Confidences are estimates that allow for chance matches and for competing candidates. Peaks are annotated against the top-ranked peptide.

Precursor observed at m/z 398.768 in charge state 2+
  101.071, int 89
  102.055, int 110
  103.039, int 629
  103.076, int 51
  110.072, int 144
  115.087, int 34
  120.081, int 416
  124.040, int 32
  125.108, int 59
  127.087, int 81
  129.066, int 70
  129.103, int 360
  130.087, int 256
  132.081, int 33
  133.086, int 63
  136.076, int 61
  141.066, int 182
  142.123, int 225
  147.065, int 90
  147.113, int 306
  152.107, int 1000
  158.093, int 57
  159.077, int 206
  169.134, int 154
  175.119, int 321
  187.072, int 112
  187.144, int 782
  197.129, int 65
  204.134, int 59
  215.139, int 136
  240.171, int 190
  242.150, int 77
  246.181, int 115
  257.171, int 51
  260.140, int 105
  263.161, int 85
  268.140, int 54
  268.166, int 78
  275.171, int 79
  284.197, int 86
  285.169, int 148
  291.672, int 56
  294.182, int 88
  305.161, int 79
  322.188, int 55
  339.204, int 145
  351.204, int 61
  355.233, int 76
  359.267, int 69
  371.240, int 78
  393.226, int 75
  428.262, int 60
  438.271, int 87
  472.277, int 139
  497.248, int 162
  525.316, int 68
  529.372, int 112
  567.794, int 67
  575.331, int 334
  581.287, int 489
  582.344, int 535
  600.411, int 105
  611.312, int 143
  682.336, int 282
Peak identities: y1 (147.113) | y2 (246.181) | y3 (359.267) | y5 (529.372) | y6 (600.411) | b2 (268.166) | b3 (339.204) | b4 (438.271) | y1-H2O (129.103) | y1-NH3 (130.087) | a1 (169.134) | a2 (240.171)
Plausible peptides:
#1 K(cr)AAVLVK	99%
Modified residues: crotonylation on K1 | Calculated monoisotopic mass: 795.5218 Da | Intensity explained: 19% | Cleavages seen: 6 of 6 | Source protein: Large ribosomal subunit protein uL22 (rplV, P61177) | Protein positions: 42-48 | Taxon: Escherichia coli | Observed mass: 795.521 Da | Residues the ladder does not order: none

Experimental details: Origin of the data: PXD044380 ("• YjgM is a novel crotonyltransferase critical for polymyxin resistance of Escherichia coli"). Taxonomy: Escherichia coli. Proteolytic enzyme: trypsin. The peptide ions were fragmented by HCD; the mass spectrometer was Q Exactive.